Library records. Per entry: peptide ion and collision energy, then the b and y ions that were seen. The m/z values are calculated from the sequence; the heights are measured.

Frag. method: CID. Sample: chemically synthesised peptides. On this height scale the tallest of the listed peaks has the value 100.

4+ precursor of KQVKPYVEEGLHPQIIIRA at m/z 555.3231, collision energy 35
(697.397, 100) "y18+++"
(405.763, 93) "y7++"
(704.883, 53) "b12++"
(688.388, 52) "y12++"
(867.981, 46) "y15++"
(737.922, 30) "y13++"
(585.408, 28) "y5+"
(810.520, 23) "y7+"
(578.989, 19) "y15+++"
(654.711, 15) "y17+++"
(546.638, 15) "y14+++"
(623.867, 14) "y11++"
(472.324, 12) "y4+"
(621.688, 9) "y16+++"
(713.467, 7) "y6+"
(474.293, 7) "y8++"
(819.454, 6) "y14++"
(356.229, 6) "b3+"
(559.346, 5) "y10++"
(932.028, 5) "y16++"
(530.835, 5) "y9++"
(359.240, 4) "y3+"
(484.324, 4) "b4+"
(470.258, 4) "b12+++"
(579.811, 4) "b10++"
(422.258, 4) "b7++"
(744.440, 3) "b6+"
(710.413, 3) "b18+++"
(502.609, 3) "b13+++"
(545.295, 3) "b14+++"
(372.724, 3) "b6++"
(373.233, 3) "y10+++"
(620.684, 3) "b16+++"
(486.779, 2) "b8++"
(947.578, 2) "y8+"
(492.284, 2) "y13+++"
(636.353, 2) "b11++"
(1271.699, 2) "b11+"
(357.237, 2) "y6++"
(581.377, 1) "b5+"
(843.509, 1) "b7+"
(246.156, 1) "y2+"
(753.409, 1) "b13++"
(873.981, 1) "b15++"
(658.379, 1) "b17+++"
(257.161, 1) "b2+"
(424.571, 1) "b11+++"
(930.523, 1) "b16++"
(459.261, 1) "y12+++"
(386.877, 1) "b10+++"
(291.192, 1) "b5++"
(817.438, 1) "b14++"
(293.208, 1) "y5++"
(1117.684, 1) "y10+"
(236.666, 1) "y4++"
(367.869, 1) "b9+++"
(354.226, 1) "y9+++"
(1101.594, 1) "b9+"
(1246.727, 1) "y11+"
(972.551, 1) "b8+"
(1158.615, 1) "b10+"
(981.562, 1) "y17++"
(180.124, 1) "y3++"
(194.464, 1) "b5+++"
(1060.663, 1) "y9+"
(1045.591, 1) "y18++"
(1065.115, 1) "b18++"

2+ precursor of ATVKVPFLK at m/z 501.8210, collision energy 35
(415.779, 100) "y7++"
(603.386, 86) "y5+"
(731.481, 71) "y6+"
(856.529, 49) "b8+"
(830.550, 31) "y7+"
(466.302, 29) "y8++"
(743.445, 22) "b7+"
(260.197, 17) "y2+"
(366.244, 17) "y6++"
(400.255, 12) "b4+"
(173.092, 11) "b2+"
(147.113, 8) "y1+"
(407.265, 7) "y3+"
(428.768, 7) "b8++"
(504.318, 6) "y4+"
(272.160, 2) "b3+"
(596.377, 2) "b6+"
(372.226, 1) "b7++"
(298.692, 1) "b6++"
(250.166, 1) "b5++"
(931.598, 1) "y8+"
(302.197, 1) "y5++"

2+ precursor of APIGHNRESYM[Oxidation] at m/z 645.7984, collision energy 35
(563.275, 100) "b10++"
(610.280, 96) "y10++"
(1009.416, 63) "y8+"
(505.211, 51) "y8++"
(476.262, 39) "b5+"
(476.701, 39) "y7++"
(815.335, 38) "y6+"
(561.753, 29) "y9++"
(952.394, 26) "y7+"
(1125.544, 24) "b10+"
(1122.500, 18) "y9+"
(875.448, 18) "b8+"
(701.292, 15) "y5+"
(329.117, 14) "y2+"
(481.744, 13) "b9++"
(590.305, 12) "b6+"
(962.480, 11) "b9+"
(339.203, 11) "b4+"
(746.406, 11) "b7+"
(545.191, 8) "y4+"
(282.181, 5) "b3+"
(438.228, 4) "b8++"
(416.149, 4) "y3+"
(408.171, 1) "y6++"
(351.150, 1) "y5++"
(373.706, 1) "b7++"
(238.634, 1) "b5++"
(1219.552, 1) "y10+"

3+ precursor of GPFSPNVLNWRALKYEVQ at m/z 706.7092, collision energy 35
(865.473, 100) "y14++"
(908.989, 54) "y15++"
(982.523, 31) "y16++"
(389.182, 6) "b4+"
(986.526, 5) "b17++"
(653.849, 5) "y10++"
(816.946, 5) "y13++"
(302.150, 3) "b3+"
(596.827, 3) "y9++"
(759.925, 2) "y12++"
(726.891, 2) "b13++"
(936.991, 2) "b16++"
(634.830, 2) "b11++"
(666.346, 1) "y5+"
(390.219, 1) "y6++"
(670.349, 1) "b12++"
(872.470, 1) "b15++"
(812.430, 1) "b8+"
(1192.647, 1) "y9+"
(779.430, 1) "y6+"
(710.391, 1) "y11++"
(850.467, 1) "y7+"
(503.788, 1) "y8++"
(538.251, 1) "y4+"
(790.938, 1) "b14++"
(926.473, 1) "b9+"
(486.235, 1) "b5+"
(246.145, 1) "y2+"
(375.187, 1) "y3+"
(1306.690, 1) "y10+"
(1268.653, 1) "b11+"
(1419.774, 1) "y11+"
(1006.568, 1) "y8+"
(1112.552, 1) "b10+"
(1452.775, 1) "b13+"
(699.346, 1) "b7+"
(1339.691, 1) "b12+"
(1518.843, 1) "y12+"

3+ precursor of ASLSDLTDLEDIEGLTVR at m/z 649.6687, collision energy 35
(838.423, 100) "y15++"
(545.341, 72) "y5+"
(674.383, 55) "y6+"
(1160.532, 34) "b11+"
(587.304, 34) "b6+"
(794.907, 29) "y14++"
(680.851, 26) "y12++"
(488.319, 24) "y4+"
(688.351, 23) "b7+"
(359.193, 21) "b4+"
(787.467, 21) "y7+"
(474.219, 21) "b5+"
(630.328, 20) "y11++"
(1045.505, 14) "b10+"
(916.462, 13) "b9+"
(803.378, 13) "b8+"
(938.481, 12) "y17++"
(902.494, 10) "y8+"
(375.235, 10) "y3+"
(1273.616, 9) "b12+"
(516.272, 7) "y9++"
(272.160, 7) "b3+"
(394.237, 4) "y7++"
(274.187, 3) "y2+"
(337.695, 3) "y6++"
(273.174, 2) "y5++"
(1402.658, 2) "b13+"
(1459.680, 2) "b14+"
(1031.537, 1) "y9+"
(1144.621, 1) "y10+"
(188.121, 1) "y3++"

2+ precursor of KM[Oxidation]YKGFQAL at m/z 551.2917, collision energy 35
(485.744, 100) "b8++"
(973.481, 99) "y8+"
(826.446, 45) "y7+"
(439.201, 23) "b3+"
(450.226, 22) "b7++"
(771.386, 22) "b6+"
(567.296, 17) "b4+"
(899.444, 17) "b7+"
(276.138, 16) "b2+"
(663.382, 9) "y6+"
(203.139, 8) "y2+"
(487.244, 7) "y8++"
(331.198, 6) "y3+"
(535.287, 6) "y5+"
(386.197, 6) "b6++"
(624.317, 5) "b5+"
(478.266, 5) "y4+"
(970.482, 3) "b8+"
(332.195, 1) "y6++"
(284.152, 1) "b4++"

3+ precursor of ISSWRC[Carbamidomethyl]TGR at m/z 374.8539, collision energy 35
(505.235, 100) "y8++"
(461.719, 76) "y7++"
(201.123, 12) "b2+"
(418.203, 7) "y6++"
(175.119, 6) "y1+"
(232.140, 6) "y2+"
(333.188, 4) "y3+"
(474.235, 3) "b4+"
(474.721, 3) "b8++"
(288.155, 3) "b3+"
(493.219, 3) "y4+"
(325.164, 2) "y5++"
(446.211, 2) "b7++"
(395.687, 1) "b6++"
(315.672, 1) "b5++"
(247.113, 1) "y4++"
(649.320, 1) "y5+"
(167.098, 1) "y3++"
(630.336, 1) "b5+"
(835.399, 1) "y6+"

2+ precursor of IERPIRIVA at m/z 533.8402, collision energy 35
(412.777, 100) "y7++"
(668.445, 69) "y6+"
(383.240, 47) "b6++"
(489.316, 43) "b8++"
(399.235, 23) "b3+"
(439.782, 14) "b7++"
(243.134, 6) "b2+"
(477.298, 5) "y8++"
(458.309, 5) "y4+"
(765.473, 4) "b6+"
(609.372, 3) "b5+"
(189.123, 2) "y2+"
(334.726, 2) "y6++"
(571.393, 1) "y5+"
(286.200, 1) "y5++"
(496.288, 1) "b4+"
(302.207, 1) "y3+"
(878.557, 1) "b7+"
(824.547, 1) "y7+"
(305.190, 1) "b5++"

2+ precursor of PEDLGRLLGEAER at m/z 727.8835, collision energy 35
(557.322, 100) "y10++"
(614.836, 31) "y11++"
(1080.568, 12) "b10+"
(1280.648, 11) "b12+"
(375.199, 10) "y3+"
(787.431, 10) "y7+"
(674.347, 7) "y6+"
(561.263, 7) "y5+"
(668.336, 4) "b6+"
(342.130, 4) "b3+"
(894.504, 4) "b8+"
(679.357, 3) "y12++"
(500.780, 3) "y9++"
(1151.605, 2) "b11+"
(540.788, 2) "b10++"
(951.526, 2) "b9+"
(640.828, 1) "b12++"
(781.420, 1) "b7+"
(455.214, 1) "b4+"
(576.306, 1) "b11++"
(227.103, 1) "b2+"
(504.241, 1) "y4+"
(1000.553, 1) "y9+"
(304.162, 1) "y2+"
(512.235, 1) "b5+"
(943.532, 1) "y8+"
(472.270, 1) "y8++"
(476.267, 1) "b9++"
(1113.637, 1) "y10+"
(391.214, 1) "b7++"
(1228.664, 1) "y11+"
(334.672, 1) "b6++"
(394.219, 1) "y7++"
(1357.707, 1) "y12+"

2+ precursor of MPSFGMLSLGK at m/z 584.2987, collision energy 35
(518.778, 100) "y10++"
(705.396, 39) "y7+"
(939.497, 39) "y9+"
(1036.550, 30) "y10+"
(852.465, 16) "y8+"
(517.334, 7) "y5+"
(404.250, 7) "y4+"
(229.101, 6) "b2+"
(648.375, 5) "y6+"
(316.133, 5) "b3+"
(463.201, 4) "b4+"
(470.252, 4) "y9++"
(520.222, 3) "b5+"
(764.347, 3) "b7+"
(317.218, 3) "y3+"
(204.134, 2) "y2+"
(651.263, 2) "b6+"
(964.463, 2) "b9+"
(426.736, 2) "y8++"
(1021.485, 1) "b10+"
(851.379, 1) "b8+"
(353.202, 1) "y7++"

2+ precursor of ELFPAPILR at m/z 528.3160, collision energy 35
(666.430, 100) "y6+"
(333.719, 69) "y6++"
(407.253, 50) "y7++"
(498.340, 35) "y4+"
(390.202, 25) "b3+"
(243.134, 15) "b2+"
(813.498, 12) "y7+"
(569.377, 6) "y5+"
(288.203, 6) "y2+"
(249.674, 2) "y4++"
(401.287, 1) "y3+"
(175.119, 1) "y1+"
(558.292, 1) "b5+"
(487.255, 1) "b4+"
(768.429, 1) "b7+"
(463.795, 1) "y8++"
(881.513, 1) "b8+"
(285.192, 1) "y5++"
(926.582, 1) "y8+"
(655.345, 1) "b6+"

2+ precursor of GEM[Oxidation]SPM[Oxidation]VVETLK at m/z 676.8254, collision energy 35
(932.512, 100) "y8+"
(583.793, 99) "y10++"
(1019.544, 80) "y9+"
(490.287, 48) "y4+"
(863.364, 32) "b8+"
(589.356, 26) "y5+"
(421.139, 16) "b4+"
(361.245, 15) "y3+"
(1206.538, 15) "b11+"
(992.406, 14) "b9+"
(334.107, 14) "b3+"
(764.295, 12) "b7+"
(466.760, 8) "y8++"
(835.459, 6) "y7+"
(688.424, 5) "y6+"
(1166.580, 5) "y10+"
(1093.454, 5) "b10+"
(665.227, 4) "b6+"
(260.197, 3) "y2+"
(648.315, 1) "y11++"
(518.192, 1) "b5+"
(510.276, 1) "y9++"
(418.233, 1) "y7++"

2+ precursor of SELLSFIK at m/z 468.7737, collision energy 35
(720.465, 100) "y6+"
(217.082, 48) "b2+"
(607.381, 46) "y5+"
(494.297, 36) "y4+"
(330.166, 26) "b3+"
(443.250, 14) "b4+"
(407.265, 6) "y3+"
(360.736, 4) "y6++"
(790.435, 4) "b7+"
(530.282, 3) "b5+"
(425.258, 2) "y7++"
(260.197, 2) "y2+"
(147.113, 2) "y1+"
(677.350, 2) "b6+"
(849.508, 1) "y7+"
(304.194, 1) "y5++"

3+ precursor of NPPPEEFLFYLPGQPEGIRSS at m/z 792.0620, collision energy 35
(1027.517, 100) "y10+"
(745.384, 70) "y7+"
(514.262, 62) "y10++"
(1347.662, 42) "b11+"
(1234.578, 30) "b10+"
(570.804, 30) "y11++"
(1071.515, 30) "b9+"
(349.183, 17) "y3+"
(373.196, 15) "y7++"
(519.289, 10) "y5+"
(930.464, 10) "y9+"
(924.446, 9) "b8+"
(725.870, 9) "y13++"
(652.336, 7) "y12++"
(648.331, 5) "y6+"
(873.442, 5) "y8+"
(1140.601, 5) "y11+"
(1629.795, 4) "b14+"
(437.225, 3) "y8++"
(462.267, 3) "y4+"
(1082.042, 3) "y19++"
(664.294, 3) "b6+"
(811.362, 2) "b7+"
(782.412, 1) "y14++"
(1303.664, 1) "y12+"
(535.251, 1) "b5+"
(1033.515, 1) "y18++"
(920.467, 1) "y16++"
(406.208, 1) "b4+"
(260.148, 1) "y5++"
(1130.568, 1) "y20++"
(1501.736, 1) "b13+"
(1450.733, 1) "y13+"